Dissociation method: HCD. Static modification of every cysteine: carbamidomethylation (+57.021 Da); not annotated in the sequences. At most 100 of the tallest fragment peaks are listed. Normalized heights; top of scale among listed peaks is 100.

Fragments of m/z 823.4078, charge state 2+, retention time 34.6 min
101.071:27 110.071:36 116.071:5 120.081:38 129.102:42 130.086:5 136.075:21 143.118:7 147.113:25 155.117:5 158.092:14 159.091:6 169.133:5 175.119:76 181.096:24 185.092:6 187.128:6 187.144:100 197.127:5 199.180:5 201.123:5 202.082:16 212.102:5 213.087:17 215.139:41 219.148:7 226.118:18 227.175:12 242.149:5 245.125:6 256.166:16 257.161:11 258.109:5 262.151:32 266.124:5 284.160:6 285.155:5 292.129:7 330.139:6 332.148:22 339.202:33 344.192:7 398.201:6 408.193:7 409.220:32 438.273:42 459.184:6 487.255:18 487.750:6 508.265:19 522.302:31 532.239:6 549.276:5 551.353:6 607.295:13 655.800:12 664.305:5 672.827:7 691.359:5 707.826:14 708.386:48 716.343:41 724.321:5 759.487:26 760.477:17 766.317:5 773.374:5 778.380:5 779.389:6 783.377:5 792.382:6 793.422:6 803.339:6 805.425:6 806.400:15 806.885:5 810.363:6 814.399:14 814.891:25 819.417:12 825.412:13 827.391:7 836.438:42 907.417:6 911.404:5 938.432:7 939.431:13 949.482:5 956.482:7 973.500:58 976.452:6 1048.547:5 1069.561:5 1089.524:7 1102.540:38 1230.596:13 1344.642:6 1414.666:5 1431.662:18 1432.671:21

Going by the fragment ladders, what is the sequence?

The uncharged mass of the precursor at m/z 823.4078 (2+) is 1644.801 Da.

From a start of water plus a proton (19.018), the y ions read from the C-terminal end:
y1 175.119: +156.101 = R
y2 262.151: +87.032 = S
y3 409.220: +147.069 = F
y4 522.302: +113.082 = L/I
y5 708.386: +186.084 = W
y6 836.438: +128.052 = Q
y7 973.500: +137.062 = H
y8 1102.540: +129.040 = E
y9 1230.596: +128.056 = Q
y10 1344.642: +114.046 = N
y11 1431.662: +87.020 = S
Last y ion to MH+: 214.15 = tentatively L/I + T, order unknown

b fragments, read from the N-terminus, starting with one proton (1.007):
b2 215.139: +214.132 = tentatively L/I + T, order unknown
b? 810.363: +595.224 = a stretch of undetermined residues
b? 938.432: +128.069 = Q

Partial sequence: {214.132}SNQEHQWLFSR. I and L are not distinguished.

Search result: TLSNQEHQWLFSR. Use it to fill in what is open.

The gap of 214.132 is TL, calculated 214.132.
Calculated mass 1644.801 Da; observed 1644.801 Da.

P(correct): 0.99
Fragment annotation: 187.14 a2; 175.12 y1; 973.50 y7; 708.39 y5; 836.44 y6; 716.34 y11^2+; 215.14 b2; 1102.54 y8; 120.08 immonium F; 110.07 immonium H; 262.15 y2; 409.22 y3; 522.30 y4; 101.07 immonium Q; 814.89 p-NH3^2+; 1432.67 y11 iso1; 1431.66 y11; 487.26 y7^2+; 202.08 int SN; 707.83 y11-NH3^2+; 158.09 y1-NH3; 814.40 p-H2O^2+; 607.30 y9-NH3^2+; 1230.60 y9; 819.42 y6-NH3; 956.48 y7-NH3; 672.83 y10^2+; 938.43 b8; 330.14 int SNQ; 284.16 b3-H2O; 1344.64 y10; 159.09 immonium W; 810.36 b7; 459.18 int SNQE; 245.13 y2-NH3; 398.20 b4-H2O; 1414.67 y11-NH3; 691.36 y5-NH3; 258.11 int QE; 664.31 y10-NH3^2+; 266.12 int HQ; 201.12 int LS; 197.13 b2-H2O